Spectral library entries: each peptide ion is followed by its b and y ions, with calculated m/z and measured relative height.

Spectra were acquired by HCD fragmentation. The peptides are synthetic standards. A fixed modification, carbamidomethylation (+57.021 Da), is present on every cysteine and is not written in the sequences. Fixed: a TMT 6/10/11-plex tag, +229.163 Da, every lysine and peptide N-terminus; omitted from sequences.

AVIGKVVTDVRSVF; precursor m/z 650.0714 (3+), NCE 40
BEGIN PEAKS
{166.0863, 0.05} (y1)
{265.1547, 0.02} (y2)
{301.2073, 0.23} (b1)
{400.2757, 0.22} (b2)
{464.3232, 0.16} (b5^2+)
{508.2878, 0.03} (y4)
{513.3598, 0.12} (b3)
{513.8574, 0.17} (b6^2+)
{563.3916, 0.13} (b7^2+)
{570.3813, 0.03} (b4)
{607.3562, 1.00} (y5)
{613.9155, 0.06} (b8^2+)
{671.4290, 0.82} (b9^2+)
{718.4271, 0.04} (y11^2+)
{720.9631, 0.05} (b10^2+)
{722.3832, 0.02} (y6)
{774.9692, 0.05} (y12^2+)
{823.4308, 0.02} (y7)
{824.5034, 0.04} (y13^2+)
{922.4993, 0.03} (y8)
{1021.5677, 0.03} (y9)
{1435.8470, 0.01} (y11)
END PEAKS

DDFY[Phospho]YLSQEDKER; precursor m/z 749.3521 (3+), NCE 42
BEGIN PEAKS
{175.1190, 0.62} (y1)
{304.1616, 0.07} (y2)
{331.2133, 0.45} (y3^2+)
{345.1971, 0.42} (b1)
{388.7268, 0.13} (y4^2+)
{453.2481, 0.05} (y5^2+)
{460.2241, 1.00} (b2)
{517.2774, 0.03} (y6^2+)
{560.7935, 0.09} (y7^2+)
{607.2925, 0.76} (b3)
{617.3354, 0.06} (y8^2+)
{661.4194, 0.20} (y3)
{698.8671, 0.04} (y9^2+)
{776.4464, 0.05} (y4)
{850.3221, 0.48} (b4)
{893.9161, 0.03} (y11^2+)
{1013.3855, 0.24} (b5)
{1033.5476, 0.06} (y6)
{1120.5796, 0.17} (y7)
{1126.4696, 0.05} (b6)
{1233.6637, 0.08} (y8)
{1396.7269, 0.07} (y9)
END PEAKS

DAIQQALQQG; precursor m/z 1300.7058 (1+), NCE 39
BEGIN PEAKS
{204.0979, 0.02} (y2)
{345.1971, 0.61} (b1)
{416.2343, 1.00} (b2)
{529.3184, 0.67} (b3)
{657.3769, 0.63} (b4)
{785.4355, 0.64} (b5)
{856.4726, 0.34} (b6)
{969.5566, 0.07} (b7)
{1097.6152, 0.02} (b8)
END PEAKS

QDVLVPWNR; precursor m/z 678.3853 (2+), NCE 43
BEGIN PEAKS
{175.1190, 0.57} (y1)
{289.1619, 0.09} (y2)
{358.2288, 0.24} (b1)
{473.2557, 1.00} (b2)
{475.2412, 0.03} (y3)
{572.3242, 0.85} (b3)
{671.3624, 0.07} (y5)
{685.4082, 0.65} (b4)
{784.4766, 0.27} (b5)
{883.5148, 0.21} (y7)
{998.5418, 0.06} (y8)
END PEAKS

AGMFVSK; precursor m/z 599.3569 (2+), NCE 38
BEGIN PEAKS
{301.2073, 0.58} (b1)
{358.2288, 0.49} (b2)
{376.2757, 0.51} (y1)
{463.3078, 1.00} (y2)
{489.2693, 0.74} (b3)
{562.3762, 0.51} (y3)
{636.3377, 0.82} (b4)
{709.4446, 0.44} (y4)
{735.4061, 0.54} (b5)
{822.4381, 0.18} (b6)
{897.5065, 0.44} (y6)
END PEAKS

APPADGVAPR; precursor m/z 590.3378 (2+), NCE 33
BEGIN PEAKS
{175.1190, 0.11} (y1)
{272.1717, 0.08} (y2)
{301.2073, 0.97} (b1)
{343.2088, 0.02} (y3)
{391.7114, 0.07} (y8^2+)
{398.2601, 0.06} (b2)
{440.2378, 0.61} (y9^2+)
{499.2987, 1.00} (y5)
{566.3500, 0.02} (b4)
{614.3256, 0.02} (y6)
{681.3769, 0.54} (b5)
{685.3628, 0.03} (y7)
{738.3984, 0.08} (b6)
{782.4155, 0.09} (y8)
{837.4668, 0.07} (b7)
{879.4683, 0.77} (y9)
{908.5039, 0.13} (b8)
END PEAKS

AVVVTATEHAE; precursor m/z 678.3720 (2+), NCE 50
BEGIN PEAKS
{148.0604, 0.04} (y1)
{219.0975, 0.02} (y2)
{301.2073, 0.60} (b1)
{356.1565, 0.08} (y3)
{400.2757, 0.98} (b2)
{499.3441, 1.00} (b3)
{598.4125, 0.46} (b4)
{699.4603, 0.21} (b5)
{770.4974, 0.07} (b6)
{871.5450, 0.02} (b7)
END PEAKS

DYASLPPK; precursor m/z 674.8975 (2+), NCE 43
BEGIN PEAKS
{345.1971, 0.79} (b1)
{376.2757, 1.00} (y1)
{473.3285, 0.61} (y2)
{508.2605, 0.35} (b2)
{570.3813, 0.84} (y3)
{579.2976, 0.45} (b3)
{666.3297, 0.71} (b4)
{683.4653, 0.04} (y4)
{770.4974, 0.02} (y5)
{779.4137, 0.16} (b5)
{841.5345, 0.01} (y6)
{876.4664, 0.01} (b6)
END PEAKS